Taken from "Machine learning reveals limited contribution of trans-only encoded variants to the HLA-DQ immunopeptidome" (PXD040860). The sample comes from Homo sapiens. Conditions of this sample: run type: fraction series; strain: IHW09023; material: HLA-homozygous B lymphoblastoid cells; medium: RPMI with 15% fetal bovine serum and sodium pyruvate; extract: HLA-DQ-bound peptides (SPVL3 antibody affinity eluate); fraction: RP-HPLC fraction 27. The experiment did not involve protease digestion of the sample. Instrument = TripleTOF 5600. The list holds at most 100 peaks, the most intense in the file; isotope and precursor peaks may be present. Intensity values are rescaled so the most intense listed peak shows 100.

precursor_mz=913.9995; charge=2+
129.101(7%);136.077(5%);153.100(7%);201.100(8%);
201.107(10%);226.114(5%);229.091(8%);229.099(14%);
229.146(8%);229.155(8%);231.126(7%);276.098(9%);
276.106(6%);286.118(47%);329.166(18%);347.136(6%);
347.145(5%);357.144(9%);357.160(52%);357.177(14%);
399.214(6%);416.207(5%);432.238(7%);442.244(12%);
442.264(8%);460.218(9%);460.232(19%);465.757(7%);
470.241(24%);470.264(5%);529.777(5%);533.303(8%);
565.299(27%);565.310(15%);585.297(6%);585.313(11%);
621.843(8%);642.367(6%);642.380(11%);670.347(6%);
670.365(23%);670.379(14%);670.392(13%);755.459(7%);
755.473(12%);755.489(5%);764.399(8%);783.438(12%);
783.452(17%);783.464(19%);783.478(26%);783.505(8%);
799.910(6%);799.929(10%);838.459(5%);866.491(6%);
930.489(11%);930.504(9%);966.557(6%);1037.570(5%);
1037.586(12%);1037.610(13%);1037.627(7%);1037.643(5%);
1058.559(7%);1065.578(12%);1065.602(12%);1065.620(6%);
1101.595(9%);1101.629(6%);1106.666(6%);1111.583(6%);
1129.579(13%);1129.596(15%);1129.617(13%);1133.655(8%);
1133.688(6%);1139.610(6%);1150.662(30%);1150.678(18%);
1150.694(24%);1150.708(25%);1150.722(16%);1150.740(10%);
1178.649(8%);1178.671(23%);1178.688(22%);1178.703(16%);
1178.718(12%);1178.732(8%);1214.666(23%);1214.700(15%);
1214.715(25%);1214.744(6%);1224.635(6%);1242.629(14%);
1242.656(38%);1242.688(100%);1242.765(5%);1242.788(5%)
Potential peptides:
  RMATPLLM[Oxidation]QALPMGALP 99%
Modifications: oxidation on M8; Molecular formula: C80H139N21O21S3; Error: +12.5 ppm; Intensity explained: 25%; Protein's organism: Homo sapiens; Neutral mass: 1825.984 Da; Order taken from the database: R1-T4, P5-L6, P12-G14, L16-P17
Explained peaks: 229.155 (y2), 432.238 (a4), 460.232 (b4), 465.757 (b8^2), 529.777 (b9^2), 565.299 (b10^2), 585.313 (y6), 621.843 (b11^2), 642.380 (a6), 670.365 (b6), 755.459 (a7), 764.399 (b14^2), 783.452 (b7), 799.910 (b15^2), 866.491 (b8-64), 930.489 (b8), 1058.559 (b9), 1065.578 (b10-64), 1101.595 (a10), 1111.583 (b10-18), 1129.579 (b10), 1178.671 (b11-64), 1214.666 (a11), 1224.635 (b11-18), 1242.656 (b11)